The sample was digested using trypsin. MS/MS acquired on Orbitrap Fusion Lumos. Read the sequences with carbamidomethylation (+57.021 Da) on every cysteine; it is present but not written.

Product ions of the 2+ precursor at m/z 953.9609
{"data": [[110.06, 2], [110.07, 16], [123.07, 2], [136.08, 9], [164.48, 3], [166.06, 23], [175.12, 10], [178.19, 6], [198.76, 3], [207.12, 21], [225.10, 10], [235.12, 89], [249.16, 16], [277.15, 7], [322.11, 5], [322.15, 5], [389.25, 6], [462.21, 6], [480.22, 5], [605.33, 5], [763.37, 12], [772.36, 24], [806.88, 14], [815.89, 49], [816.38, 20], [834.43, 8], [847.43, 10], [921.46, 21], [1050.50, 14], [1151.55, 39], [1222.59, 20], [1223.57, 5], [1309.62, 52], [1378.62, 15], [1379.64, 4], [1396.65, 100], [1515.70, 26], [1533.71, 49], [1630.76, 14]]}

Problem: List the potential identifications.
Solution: YIPHSSATESASASETLR, very strong, 99%

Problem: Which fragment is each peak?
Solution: y1 at 175.12 | y3 at 389.25 | y5 at 605.33 | y8 at 834.43 | y9 at 921.46 | y10 at 1050.50 | y11 at 1151.55 | y12 at 1222.59 | y13 at 1309.62 | y14 at 1396.65 | y15 at 1533.71 | y16 at 1630.76 | y16++ at 815.89 | b2 at 277.15 | y14-NH3 at 1379.64 | y15-H2O at 1515.70 | y16-H2O++ at 806.88 | a2 at 249.16 | internal PH-CO at 207.12 | internal HS at 225.10 | internal PH at 235.12 | internal PHS at 322.15 | internal PHSSA at 480.22 | imm(H) at 110.07 | imm(Y) at 136.08

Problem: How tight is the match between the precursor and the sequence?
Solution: m/z (calc) = 953.9607; error = +0.2 ppm.

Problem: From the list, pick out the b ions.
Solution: b2.

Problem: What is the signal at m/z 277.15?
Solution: m/z 277.15 is assigned as b2, that is, the first 2 residues (YI), charge 1+.

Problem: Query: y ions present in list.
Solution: y1, y3, y5, y8, y9, y10, y11, y12, y13, y14, y15 and y16.